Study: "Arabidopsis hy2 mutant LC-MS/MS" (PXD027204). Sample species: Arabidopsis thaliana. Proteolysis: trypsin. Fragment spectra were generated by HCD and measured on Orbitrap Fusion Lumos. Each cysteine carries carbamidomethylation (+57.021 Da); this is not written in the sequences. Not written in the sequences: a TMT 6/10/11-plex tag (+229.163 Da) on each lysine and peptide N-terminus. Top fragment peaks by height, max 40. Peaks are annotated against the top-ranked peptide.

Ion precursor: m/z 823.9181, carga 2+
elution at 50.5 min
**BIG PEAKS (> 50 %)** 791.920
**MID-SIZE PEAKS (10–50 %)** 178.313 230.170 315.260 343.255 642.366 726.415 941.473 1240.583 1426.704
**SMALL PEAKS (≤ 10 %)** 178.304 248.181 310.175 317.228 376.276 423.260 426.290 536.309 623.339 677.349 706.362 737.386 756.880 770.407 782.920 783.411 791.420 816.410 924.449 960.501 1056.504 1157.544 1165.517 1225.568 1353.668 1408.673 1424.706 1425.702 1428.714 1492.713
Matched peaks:
230.17	tag ion
315.26	a1
343.26	b1
376.28	y1
426.29	b2-CH4SO
536.31	y2
623.34	y3
642.37	b4-CH4SO
706.36	b4
737.39	y4
791.92	precursor-CH4SO++
924.45	y6-NH3
941.47	y6
960.50	b7-CH4SO
1056.50	y7
1157.54	y8
1240.58	y9-CH4SO
Suggested sequence: LM[Oxidation]TDGFNSCK (confident)
PTMs: oxidation on M2
Chemical formula: C64[13C]8H117N15[15N]2O22S2
Theoretical neutral mass: 1645.8210 Da
Error: +0.4 ppm
Cleavages seen: 8 of 9
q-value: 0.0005
From protein: Glutamate--glyoxylate aminotransferase 1 (GGAT1, Q9LR30)
Protein positions: 369-378
Species: Arabidopsis thaliana
Precursor neutral mass: 1645.822 Da